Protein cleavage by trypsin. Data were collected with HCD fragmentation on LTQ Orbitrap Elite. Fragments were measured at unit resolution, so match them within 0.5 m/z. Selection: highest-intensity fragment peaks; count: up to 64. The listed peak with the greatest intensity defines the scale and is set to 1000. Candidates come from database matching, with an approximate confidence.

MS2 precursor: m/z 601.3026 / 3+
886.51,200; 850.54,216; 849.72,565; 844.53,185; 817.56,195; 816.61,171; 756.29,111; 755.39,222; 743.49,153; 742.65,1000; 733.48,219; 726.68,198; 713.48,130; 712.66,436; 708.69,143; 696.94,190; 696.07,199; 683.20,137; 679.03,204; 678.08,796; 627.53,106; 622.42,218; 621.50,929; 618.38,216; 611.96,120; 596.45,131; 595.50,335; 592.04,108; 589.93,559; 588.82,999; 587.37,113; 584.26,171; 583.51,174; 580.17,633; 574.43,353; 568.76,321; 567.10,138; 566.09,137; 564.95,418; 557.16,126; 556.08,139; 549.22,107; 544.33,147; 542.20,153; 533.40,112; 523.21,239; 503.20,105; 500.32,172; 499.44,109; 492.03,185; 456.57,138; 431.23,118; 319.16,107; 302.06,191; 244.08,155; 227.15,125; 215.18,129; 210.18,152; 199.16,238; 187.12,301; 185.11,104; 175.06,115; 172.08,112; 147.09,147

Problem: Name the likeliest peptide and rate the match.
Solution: NGM(ox)EIIELMHDISRK, 99%

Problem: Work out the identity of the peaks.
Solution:
mz,ion
742.65,y12^2
621.50,y10^2
678.08,y11^2
564.95,y9^2
595.50,prec-H2O^3
755.39,y6
618.38,y5
886.51,y7
302.06,b3-NH3
844.53,y14^2
500.32,y8^2
147.09,y1
172.08,b2
756.29,y6 isotope
319.16,b3
503.20,y4

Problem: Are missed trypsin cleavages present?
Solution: 1 (after R14).

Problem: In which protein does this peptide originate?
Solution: ABC transporter related (Ccel_0855, B8I8J4, Ruminiclostridium cellulolyticum), residues 179 to 193.

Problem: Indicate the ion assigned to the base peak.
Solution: The peak at m/z 742.65 comes from y12^2, that is, the last 12 residues (EIIELMHDISRK), charge 2+.